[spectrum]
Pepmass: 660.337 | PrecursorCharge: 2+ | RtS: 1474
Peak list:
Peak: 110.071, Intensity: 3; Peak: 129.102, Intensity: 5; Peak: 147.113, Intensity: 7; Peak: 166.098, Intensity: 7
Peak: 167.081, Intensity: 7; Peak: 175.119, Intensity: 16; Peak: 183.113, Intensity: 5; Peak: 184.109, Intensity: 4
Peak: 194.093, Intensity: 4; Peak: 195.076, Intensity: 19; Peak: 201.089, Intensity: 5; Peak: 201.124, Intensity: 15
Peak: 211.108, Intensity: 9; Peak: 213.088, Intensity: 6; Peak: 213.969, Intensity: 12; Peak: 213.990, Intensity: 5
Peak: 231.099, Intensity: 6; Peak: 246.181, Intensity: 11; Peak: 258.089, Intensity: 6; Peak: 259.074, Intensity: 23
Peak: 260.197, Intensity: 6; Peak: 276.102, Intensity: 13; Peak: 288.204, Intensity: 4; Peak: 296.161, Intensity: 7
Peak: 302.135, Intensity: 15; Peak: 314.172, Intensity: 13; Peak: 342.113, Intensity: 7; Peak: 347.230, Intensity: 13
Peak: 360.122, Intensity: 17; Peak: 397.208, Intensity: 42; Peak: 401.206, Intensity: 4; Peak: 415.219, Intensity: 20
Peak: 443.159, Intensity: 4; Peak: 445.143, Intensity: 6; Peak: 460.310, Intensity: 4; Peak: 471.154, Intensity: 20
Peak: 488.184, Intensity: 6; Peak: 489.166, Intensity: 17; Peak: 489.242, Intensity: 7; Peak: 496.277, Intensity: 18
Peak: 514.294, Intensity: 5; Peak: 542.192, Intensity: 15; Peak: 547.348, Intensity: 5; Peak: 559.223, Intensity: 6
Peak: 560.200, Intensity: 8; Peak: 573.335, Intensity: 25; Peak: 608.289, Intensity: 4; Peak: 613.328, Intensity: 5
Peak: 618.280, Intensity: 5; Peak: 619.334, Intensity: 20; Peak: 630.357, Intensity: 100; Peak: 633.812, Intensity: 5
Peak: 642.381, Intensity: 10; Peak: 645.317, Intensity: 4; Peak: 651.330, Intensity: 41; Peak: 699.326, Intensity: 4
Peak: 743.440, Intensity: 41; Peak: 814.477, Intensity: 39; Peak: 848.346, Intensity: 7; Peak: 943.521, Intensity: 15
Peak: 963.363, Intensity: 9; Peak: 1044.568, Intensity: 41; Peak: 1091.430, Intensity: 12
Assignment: QM(ox)TEAIGPSTIR
Reliability: near certain
Modified residues: oxidation on M2; Monoisotopic mass: 1318.6551 Da; Share of listed intensity explained: 58%; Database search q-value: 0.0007; Protein: Major vault protein (MVP, Q14764); Protein's organism: Homo sapiens; Measured neutral mass: 1318.659 Da; Residues the ladder does not order: Q1-M2, P8-T10
Ions assigned: y1 (175.119), int EA (201.089), int TE-H2O (213.088), int TE (231.099), b2-H2O (258.089), b2-NH3 (259.074), b2 (276.102), y2 (288.204), int EAI-H2O (296.161), int TEA (302.135), int EAI (314.172), b3-NH3 (360.122), int TEAI (415.219), b4-H2O (488.184), b4-NH3 (489.166), b5-H2O (559.223), b5-NH3 (560.200), y5 (573.335), y6-NH3 (613.328), y6 (630.357), p-H2O++ (651.330), y7 (743.440), y8 (814.477), y9 (943.521), y10 (1044.568)

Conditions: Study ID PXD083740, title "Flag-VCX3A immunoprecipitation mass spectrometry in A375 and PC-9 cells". The sample was obtained from Homo sapiens. The study identifies proteins associated with VCX3A in the nuclei of A375 melanoma and PC-9 lung adenocarcinoma cells. Cells carrying a doxycycline-inducible 3xFlag-VCX3A construct were grown with or without doxycycline, and the uninduced samples served as matched anti-Flag immunoprecipitation controls. Conditions of this sample: material: nuclear extract; genotype: doxycycline-inducible 3xFlag-VCX3A; extract: anti-Flag immunoprecipitate. Cleavage enzyme: trypsin. How were the spectra acquired? On Q Exactive HF, using HCD.